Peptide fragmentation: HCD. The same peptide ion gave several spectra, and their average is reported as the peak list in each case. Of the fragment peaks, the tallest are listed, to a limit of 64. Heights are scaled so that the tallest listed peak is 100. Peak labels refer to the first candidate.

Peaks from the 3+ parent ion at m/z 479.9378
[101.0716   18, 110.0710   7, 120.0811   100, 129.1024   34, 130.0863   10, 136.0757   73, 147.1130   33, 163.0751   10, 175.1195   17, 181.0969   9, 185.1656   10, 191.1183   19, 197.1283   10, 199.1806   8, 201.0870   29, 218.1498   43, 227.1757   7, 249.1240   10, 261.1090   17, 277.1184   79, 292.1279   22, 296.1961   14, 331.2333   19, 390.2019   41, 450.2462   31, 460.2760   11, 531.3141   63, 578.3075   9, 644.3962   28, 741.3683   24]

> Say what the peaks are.
imm Q at 101.07, imm F at 120.08, y1-H2O at 129.10, y1-NH3 at 130.09, imm Y at 136.08, y1 at 147.11, int. LI-CO at 199.18, int. AE at 201.09, y2 at 218.15, int. LI at 227.18, a2 at 249.12, b2 at 277.12, int. YQ at 292.13, y3 at 331.23, b3 at 390.20, y4 at 460.28, y5 at 531.31, y6 at 644.40

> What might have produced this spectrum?
FEIYQLIAELAK, 0.99

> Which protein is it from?
Galactose/methyl galactoside import ATP-binding protein MglA (mglA, P0AAG8), residues 443 to 454.

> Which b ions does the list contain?
b2 and b3.